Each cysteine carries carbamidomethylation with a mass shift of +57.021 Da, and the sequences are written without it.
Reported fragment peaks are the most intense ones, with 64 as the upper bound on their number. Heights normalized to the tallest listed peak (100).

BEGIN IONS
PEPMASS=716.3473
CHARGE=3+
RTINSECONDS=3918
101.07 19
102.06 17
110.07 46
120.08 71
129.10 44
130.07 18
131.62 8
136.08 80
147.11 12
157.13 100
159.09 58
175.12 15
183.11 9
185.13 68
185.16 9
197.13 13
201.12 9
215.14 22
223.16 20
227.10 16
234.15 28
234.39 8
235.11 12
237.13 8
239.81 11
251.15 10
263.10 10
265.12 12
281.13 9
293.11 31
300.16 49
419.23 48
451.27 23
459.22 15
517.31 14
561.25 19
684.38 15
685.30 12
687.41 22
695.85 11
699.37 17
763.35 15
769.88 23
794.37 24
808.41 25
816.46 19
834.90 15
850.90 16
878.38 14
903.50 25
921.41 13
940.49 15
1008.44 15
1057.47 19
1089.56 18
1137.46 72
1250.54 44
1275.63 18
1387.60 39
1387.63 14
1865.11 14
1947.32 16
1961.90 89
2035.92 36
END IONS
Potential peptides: {"LADFITVHISGDDTQDGQSK": "99%"}
PTMs: none
Calculated mass: 2146.0178 Da
Precursor error: +1.0 ppm
Bonds covered: 12 of 19
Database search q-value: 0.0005
Taxon: Drosophila melanogaster
Observed mass: 2146.020 Da
Fragment matches: 157.13 [a2] | 1137.46 [y11] | 120.08 [imm. F] | 185.13 [b2] | 300.16 [b3] | 419.23 [y4] | 110.07 [imm. H] | 1250.54 [y12] | 129.10 [y1-H2O] | 1387.60 [y13] | 234.15 [y2] | 794.37 [y15^2] | 215.14 [int IT] | 223.16 [int HI-CO] | 101.07 [imm. Q] | 850.90 [y16^2] | 763.35 [y7] | 878.38 [y8] | 197.13 [int IT-H2O] | 685.30 [y13-H2O^2] | 235.11 [int DF-CO] | 147.11 [y1] | 251.15 [int HI] | 263.10 [int DF] | 183.11 [int TV-H2O] | 201.12 [int TV] | 237.13 [int VH]
Likely interfering peptide: RPLTSSDDGQWSEGLISAAR [z=3] - 175.12 [y1] | 517.31 [y5] | 687.41 [y7] | 816.46 [y8] | 1089.56 [y10]

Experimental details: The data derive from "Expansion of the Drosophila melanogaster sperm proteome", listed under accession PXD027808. The sample derives from Drosophila melanogaster. Experimental condition: strain: w1118; material: sperm from seminal vesicles; time: 7 days old; medium: cornmeal medium. The digest was prepared with trypsin. Acquisition instrument: Q Exactive.